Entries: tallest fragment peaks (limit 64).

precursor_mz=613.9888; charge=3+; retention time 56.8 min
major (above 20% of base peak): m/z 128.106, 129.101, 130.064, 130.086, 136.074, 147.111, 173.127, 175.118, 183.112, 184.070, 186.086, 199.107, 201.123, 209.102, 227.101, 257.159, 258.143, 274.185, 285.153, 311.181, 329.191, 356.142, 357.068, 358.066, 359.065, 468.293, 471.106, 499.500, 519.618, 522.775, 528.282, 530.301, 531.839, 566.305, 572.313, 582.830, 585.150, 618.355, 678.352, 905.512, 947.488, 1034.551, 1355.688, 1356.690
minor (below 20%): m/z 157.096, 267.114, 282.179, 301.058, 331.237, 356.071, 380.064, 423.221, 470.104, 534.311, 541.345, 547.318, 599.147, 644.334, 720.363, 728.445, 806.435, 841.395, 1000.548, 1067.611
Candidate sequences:
1. VTVGQPEENSAFLHALK (90%)
Modifications: none | Chemical formula: C82H130N22O26 | Precursor error: -4.4 ppm | Source protein: Histidinol-phosphate aminotransferase (hisC, A0A0K2G736) | Location: 338-354 | Precursor neutral mass: 1838.945 Da
Assignments: y1 = 147.111, y3 = 331.237, y4 = 468.293, y6 = 728.445, y9 = 1000.548, y12 = 1355.688, y12(2+) = 678.352, b2 = 201.123, y1-H2O = 129.101, y1-NH3 = 130.086, b2-H2O = 183.112, b3-H2O = 282.179, a2 = 173.127, internal TVG = 258.143, internal VGQ = 285.153, internal PEE = 356.142, y12 iso1 = 1356.690

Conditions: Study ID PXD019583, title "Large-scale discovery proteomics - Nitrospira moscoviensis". Sample from Nitrospira moscoviensis. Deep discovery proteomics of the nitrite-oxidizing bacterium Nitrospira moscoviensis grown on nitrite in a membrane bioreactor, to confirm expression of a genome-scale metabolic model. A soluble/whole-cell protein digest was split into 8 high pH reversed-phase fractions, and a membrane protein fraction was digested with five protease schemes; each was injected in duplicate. Conditions of this sample: run type: fraction series; strain: M-1; genome: NZ_CP011801.1; material: cells; medium: NOB mineral salts medium with nitrite; setting: membrane bioreactor, steady state; extract: soluble protein fraction, high pH reversed-phase fractionated; fraction: high pH fraction 5. Digestion enzyme: trypsin. Analysis was carried out on Q Exactive.